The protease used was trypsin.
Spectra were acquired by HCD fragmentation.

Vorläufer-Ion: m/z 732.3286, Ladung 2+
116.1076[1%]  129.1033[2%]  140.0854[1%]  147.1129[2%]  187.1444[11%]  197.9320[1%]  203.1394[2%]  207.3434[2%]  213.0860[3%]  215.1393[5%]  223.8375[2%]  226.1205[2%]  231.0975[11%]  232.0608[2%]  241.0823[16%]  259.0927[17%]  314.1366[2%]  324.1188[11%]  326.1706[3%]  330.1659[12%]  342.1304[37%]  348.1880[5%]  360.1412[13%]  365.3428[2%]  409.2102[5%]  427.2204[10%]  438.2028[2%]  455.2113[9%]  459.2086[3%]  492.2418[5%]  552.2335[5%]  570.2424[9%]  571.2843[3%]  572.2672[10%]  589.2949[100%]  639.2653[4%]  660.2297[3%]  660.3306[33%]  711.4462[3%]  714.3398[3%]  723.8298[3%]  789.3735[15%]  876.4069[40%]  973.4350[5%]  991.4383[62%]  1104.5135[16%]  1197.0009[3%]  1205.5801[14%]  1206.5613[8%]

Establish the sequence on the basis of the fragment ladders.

The precursor has m/z 732.3286 and charge 2+, which gives a neutral mass of 1462.643 Da.

y series, C-terminal end first, starting from the mass of water plus a proton (19.018):
y1 147.1129: +128.0951 = K
y3 348.1880: +201.0751 = tentatively N + S, order unknown
y5 492.2418: +144.0538 = tentatively G + S, order unknown
y6 589.2949: +97.0531 = P
y7 660.3306: +71.0357 = A
y8 789.3735: +129.0429 = E
y9 876.4069: +87.0334 = S
y10 991.4383: +115.0314 = a mass that would fit D
y11 1104.5135: +113.0752 = L/I
Beyond the last y ion, up to the whole peptide (MH+): 359.14 = unidentified residues

From the N-terminus, the b series, with one proton (1.007) as its origin:
b2 259.0927: +258.0854 = a mass that would fit E + E
b3 360.1412: +101.0485 = T

That gives [258.0854]TL[115.0314]SEAP[144.0538][201.0751]K; these steps do not settle the rest. L stands for leucine or isoleucine, which have the same mass.

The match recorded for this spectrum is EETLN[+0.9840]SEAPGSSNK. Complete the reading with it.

The gap of 258.0854 is EE, calculated 258.085.
The gap of 115.0314 is N[+0.9840], calculated 115.027.
The gap of 144.0538 is GS, calculated 144.053.
The gap of 201.0751 is SN, calculated 201.075.
Peptide mass: 1462.642 Da (calculated).

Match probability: 0.99
Fragment ions:
129.1033 → y1-H2O
147.1129 → y1
187.1444 → internal-TL-CO
215.1393 → internal-TL
226.1205 → internal-APG
231.0975 → a2
241.0823 → b2-H2O
259.0927 → b2
330.1659 → internal-TLN[+0.9840]
342.1304 → b3-H2O
348.1880 → y3
360.1412 → b3
455.2113 → b4-H2O
459.2086 → internal-ETLN[+0.9840]
492.2418 → y5
570.2424 → b5-H2O
571.2843 → y6-H2O
572.2672 → y6-NH3
589.2949 → y6
660.3306 → y7
789.3735 → y8
876.4069 → y9
991.4383 → y10
1104.5135 → y11